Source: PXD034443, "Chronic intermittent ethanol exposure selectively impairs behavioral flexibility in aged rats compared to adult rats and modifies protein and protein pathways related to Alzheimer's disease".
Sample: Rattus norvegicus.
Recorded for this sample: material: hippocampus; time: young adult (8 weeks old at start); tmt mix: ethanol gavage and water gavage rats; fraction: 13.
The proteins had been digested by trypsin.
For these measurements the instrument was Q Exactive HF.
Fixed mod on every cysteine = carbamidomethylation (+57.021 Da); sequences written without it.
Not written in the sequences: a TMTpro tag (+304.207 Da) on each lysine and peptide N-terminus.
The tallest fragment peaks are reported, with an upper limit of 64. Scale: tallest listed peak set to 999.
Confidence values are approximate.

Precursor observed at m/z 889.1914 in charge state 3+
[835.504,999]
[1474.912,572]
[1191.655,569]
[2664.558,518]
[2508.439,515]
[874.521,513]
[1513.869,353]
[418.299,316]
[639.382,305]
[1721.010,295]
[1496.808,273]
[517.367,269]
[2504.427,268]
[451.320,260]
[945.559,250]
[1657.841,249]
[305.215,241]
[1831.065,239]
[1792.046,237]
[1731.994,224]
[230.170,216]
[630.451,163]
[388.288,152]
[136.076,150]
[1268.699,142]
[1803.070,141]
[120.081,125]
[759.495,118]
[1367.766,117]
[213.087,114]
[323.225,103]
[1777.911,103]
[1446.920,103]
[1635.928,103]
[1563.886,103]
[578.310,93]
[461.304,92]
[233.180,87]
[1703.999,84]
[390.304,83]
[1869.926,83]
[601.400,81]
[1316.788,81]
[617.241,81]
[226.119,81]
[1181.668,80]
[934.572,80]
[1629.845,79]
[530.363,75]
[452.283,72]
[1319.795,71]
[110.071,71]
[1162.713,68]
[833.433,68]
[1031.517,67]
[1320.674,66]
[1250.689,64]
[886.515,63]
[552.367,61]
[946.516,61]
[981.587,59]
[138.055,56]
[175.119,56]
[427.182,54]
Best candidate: LVIEDAPKPCVPVGMK
Estimated probability: 0.99
Mods: only the fixed ones
Intensity explained: 54%
Bonds covered: 11 of 15
What each peak is: {"y1": 451.320, "y3": 639.382, "y5": 835.504, "y6": 934.572, "y8": 1191.655, "y10": 1721.010, "y11": 1792.046, "b1": 418.299, "b2": 517.367, "b3": 630.451, "b4": 759.495, "b5": 874.521, "b6": 945.559, "b8": 1474.912, "b10": 1731.994, "b11": 1831.065, "a1": 390.304, "a8": 1446.920, "a10": 1703.999, "a11": 1803.070, "internal PK": 530.363, "internal APK": 601.400, "internal PKPCV": 886.515, "whole tag": 305.215}